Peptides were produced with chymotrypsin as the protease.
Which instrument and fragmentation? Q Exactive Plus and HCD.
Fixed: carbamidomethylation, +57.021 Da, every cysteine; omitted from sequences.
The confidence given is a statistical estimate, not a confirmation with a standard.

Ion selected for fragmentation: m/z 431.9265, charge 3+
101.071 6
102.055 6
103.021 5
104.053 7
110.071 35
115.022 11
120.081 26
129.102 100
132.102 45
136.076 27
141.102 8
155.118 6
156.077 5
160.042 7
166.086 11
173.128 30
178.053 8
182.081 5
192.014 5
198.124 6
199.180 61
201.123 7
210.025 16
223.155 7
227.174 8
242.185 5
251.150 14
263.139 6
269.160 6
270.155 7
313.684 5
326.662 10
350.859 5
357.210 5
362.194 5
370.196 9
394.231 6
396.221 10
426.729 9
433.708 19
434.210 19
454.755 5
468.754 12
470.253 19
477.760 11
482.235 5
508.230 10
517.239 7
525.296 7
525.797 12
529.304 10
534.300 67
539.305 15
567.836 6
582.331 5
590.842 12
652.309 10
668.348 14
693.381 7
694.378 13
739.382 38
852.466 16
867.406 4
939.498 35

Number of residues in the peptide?
Residue count: 11.

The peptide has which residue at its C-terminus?
L/I = leucine or isoleucine.

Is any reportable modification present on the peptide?
Negative.

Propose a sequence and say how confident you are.
LIKSIAENRHL
Confidence in the match: high
Alternative assignments: none

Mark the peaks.
132.102: y_1, 269.160: y_2, 539.305: y_4, 270.155: y_4 2+, 668.348: y_5, 739.382: y_6, 370.196: y_6 2+, 852.466: y_7, 939.498: y_8, 470.253: y_8 2+, 534.300: y_9 2+, 590.842: y_10 2+, 394.231: y_10 3+, 227.174: b_2, 251.150: y_2-H2O, 525.296: y_9-H2O 2+, 582.331: y_10-NH3 2+, 199.180: a_2, 173.128: int. SI-CO, 201.123: int. SI, 242.185: int. IK, 102.055: immonium E, 110.071: immonium H